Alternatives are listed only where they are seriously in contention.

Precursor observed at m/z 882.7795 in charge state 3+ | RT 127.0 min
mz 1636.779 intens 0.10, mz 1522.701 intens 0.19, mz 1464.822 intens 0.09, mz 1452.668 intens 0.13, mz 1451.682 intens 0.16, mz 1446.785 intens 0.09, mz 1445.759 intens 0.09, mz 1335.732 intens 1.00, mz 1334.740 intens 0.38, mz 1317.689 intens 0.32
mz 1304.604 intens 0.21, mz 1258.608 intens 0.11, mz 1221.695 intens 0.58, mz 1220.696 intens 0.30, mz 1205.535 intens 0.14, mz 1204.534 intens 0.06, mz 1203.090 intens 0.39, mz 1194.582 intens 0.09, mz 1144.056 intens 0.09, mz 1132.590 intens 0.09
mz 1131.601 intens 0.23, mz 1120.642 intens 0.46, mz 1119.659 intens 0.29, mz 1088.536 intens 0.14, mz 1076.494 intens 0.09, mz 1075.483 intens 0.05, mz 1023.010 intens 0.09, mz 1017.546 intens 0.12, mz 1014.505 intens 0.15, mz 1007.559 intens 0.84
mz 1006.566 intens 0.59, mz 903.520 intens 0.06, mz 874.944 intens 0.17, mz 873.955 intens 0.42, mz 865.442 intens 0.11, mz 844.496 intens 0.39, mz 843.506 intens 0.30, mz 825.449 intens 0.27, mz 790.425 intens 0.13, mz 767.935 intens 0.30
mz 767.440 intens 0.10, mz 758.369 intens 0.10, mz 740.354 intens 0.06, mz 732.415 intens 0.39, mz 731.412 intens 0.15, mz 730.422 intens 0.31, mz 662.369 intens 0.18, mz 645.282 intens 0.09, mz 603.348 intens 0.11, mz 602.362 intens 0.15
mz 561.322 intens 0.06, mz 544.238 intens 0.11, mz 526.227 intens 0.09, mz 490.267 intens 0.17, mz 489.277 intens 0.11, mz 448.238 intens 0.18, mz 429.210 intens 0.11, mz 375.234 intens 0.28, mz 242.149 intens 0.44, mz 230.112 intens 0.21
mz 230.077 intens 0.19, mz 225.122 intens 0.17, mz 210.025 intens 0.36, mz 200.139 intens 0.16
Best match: IQTQMQDLNEKWNNLQTLTAEK, almost certain
Elemental formula: C113H184N32O39S
Calculated mass: 2645.3119 Da
Error: +1.8 ppm
Share of listed intensity explained: 22%
Cleavages seen: 12 of 21
From protein: Spectrin alpha chain (alpha-Spec, P13395)
Position in protein: 1152-1173
Taxon: Drosophila melanogaster
Neutral mass: 2645.317 Da
Assignments: 242.149 b2; 1203.090 y20²⁺; 1317.689 y11; 1131.601 y10; 448.238 y4; 662.369 y6; 225.122 b2-NH3; 1014.505 y17-NH3²⁺; 1088.536 y18²⁺; 790.425 y7; 1017.546 y9; 1258.608 y21-NH3²⁺; 758.369 b12²⁺; 1144.056 y19-NH3²⁺; 1445.759 y12; 1023.010 y17²⁺; 1194.582 y20-NH3²⁺; 561.322 y5; 903.520 y8

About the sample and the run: The sample was prepared from Drosophila melanogaster. The sample: material: whole larvae lysate; extract: anti-Myc immunoprecipitation. Protein cleavage by trypsin. Acquisition instrument: Q Exactive.